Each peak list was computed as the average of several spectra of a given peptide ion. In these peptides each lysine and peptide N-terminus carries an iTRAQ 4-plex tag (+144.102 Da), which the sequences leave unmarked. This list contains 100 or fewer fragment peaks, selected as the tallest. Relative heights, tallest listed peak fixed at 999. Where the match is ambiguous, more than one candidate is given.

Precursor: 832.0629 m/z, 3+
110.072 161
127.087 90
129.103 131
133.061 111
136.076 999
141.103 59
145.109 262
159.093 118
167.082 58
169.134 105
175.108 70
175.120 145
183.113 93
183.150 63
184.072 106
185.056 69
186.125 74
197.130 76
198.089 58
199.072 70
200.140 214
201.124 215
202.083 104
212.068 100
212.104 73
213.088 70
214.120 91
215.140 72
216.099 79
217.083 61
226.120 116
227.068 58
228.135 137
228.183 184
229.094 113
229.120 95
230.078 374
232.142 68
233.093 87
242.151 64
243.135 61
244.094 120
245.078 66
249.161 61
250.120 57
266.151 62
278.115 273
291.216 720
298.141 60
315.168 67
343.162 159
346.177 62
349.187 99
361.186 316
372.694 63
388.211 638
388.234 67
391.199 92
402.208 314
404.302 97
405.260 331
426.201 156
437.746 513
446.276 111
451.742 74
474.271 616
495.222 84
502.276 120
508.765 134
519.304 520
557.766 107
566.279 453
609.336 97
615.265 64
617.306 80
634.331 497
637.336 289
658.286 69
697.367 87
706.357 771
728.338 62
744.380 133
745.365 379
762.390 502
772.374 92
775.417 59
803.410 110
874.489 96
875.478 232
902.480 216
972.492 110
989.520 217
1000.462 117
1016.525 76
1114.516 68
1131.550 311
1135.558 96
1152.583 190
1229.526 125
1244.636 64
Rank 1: SELYS(+79.97)PVNDIYNIQDNNK
Est. probability: 0.99
Calculated monoisotopic mass: 2493.1668 Da; Intensity explained: 67%; Residues whose order the peaks leave open: S5-V7, N8-D9
Labelled peaks:
y1	291.216
y2	405.260
y3	519.304
y4	634.331
y5	762.390
y6	875.478
y7	989.520
y8	1152.583
b1	232.142
b2	361.186
b3	474.271
b4	637.336
b7	1000.462
b9	1229.526
y2-NH3	388.234
y3-NH3	502.276
y4-NH3	617.306
y5-H2O	744.380
y5-NH3	745.365
y5-H2O^2	372.694
y7-NH3	972.492
y8-NH3	1135.558
b5-H3PO4	706.357
b6-H3PO4	803.410
b7-H3PO4	902.480
b8-H3PO4	1016.525
b9-H3PO4	1131.550
b10-H3PO4	1244.636
a3	446.276
a4	609.336
internal PV-CO	169.134
internal VN-CO	186.125
internal PV	197.130
internal NI-CO	200.140
internal DI-CO	201.124
internal ND-CO	202.083
internal VN	214.120
internal EL-CO	215.140
internal QD-CO	216.099
internal NI	228.135
internal NN	229.094
internal DI	229.120
internal ND	230.078
internal IQ	242.151
internal EL	243.135
internal QD	244.094
internal YN-CO	250.120
internal YN	278.115
internal NDI	343.162
internal IYN	391.199
internal PVND	426.201
imm(Y)	136.076
intact tag	145.109

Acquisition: Sample source (organism): Plasmodium falciparum. Ion dissociation was performed by HCD.